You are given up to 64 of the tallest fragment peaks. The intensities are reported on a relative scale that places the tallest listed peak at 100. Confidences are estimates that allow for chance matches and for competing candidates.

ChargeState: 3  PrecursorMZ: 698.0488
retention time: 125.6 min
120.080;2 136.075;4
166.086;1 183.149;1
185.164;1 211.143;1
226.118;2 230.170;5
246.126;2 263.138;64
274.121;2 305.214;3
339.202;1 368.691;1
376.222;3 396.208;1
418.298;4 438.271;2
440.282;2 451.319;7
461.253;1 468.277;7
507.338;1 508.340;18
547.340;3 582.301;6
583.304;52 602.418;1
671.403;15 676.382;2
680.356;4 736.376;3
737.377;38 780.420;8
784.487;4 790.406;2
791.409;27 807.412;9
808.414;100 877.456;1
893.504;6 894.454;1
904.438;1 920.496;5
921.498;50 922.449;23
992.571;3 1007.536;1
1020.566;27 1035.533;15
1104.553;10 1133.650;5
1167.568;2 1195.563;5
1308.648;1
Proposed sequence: (+304.21)-LEEDMLC(+57.02)LLYGK(+304.21) (confidence 99%)
Mods: a TMTpro tag on the N-terminus, carbamidomethylation on C7 and a TMTpro tag on K12
Molecular formula: C81[13C]14H156N16[15N]4O27S2
Calculated monoisotopic mass: 2091.1241 Da
Mass error: +0.2 ppm
Explained intensity: 24%
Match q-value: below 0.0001
From protein: Inositol 1,4,5-trisphosphate receptor-interacting protein (Itprip, Q3TNL8)
Species: Mus musculus
Observed mass: 2091.125 Da
Fragment ions: 136.075 = imm(Y), 305.214 = tag ion, 418.298 = b1, 451.319 = y1, 508.340 = y2, 547.340 = b2, 671.403 = y3, 676.382 = b3, 784.487 = y4, 791.409 = b4, 894.454 = a5, 904.438 = b5-H2O, 922.449 = b5, 1007.536 = a6, 1035.533 = b6, 1167.568 = a7, 1195.563 = b7, 1308.648 = b8

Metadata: Source organism: Mus musculus. Experimental condition: material: chondrocytes; extract: total protein (unenriched); fraction: 09. Digestion was done with trypsin. Note that the instrument was Orbitrap Fusion Lumos.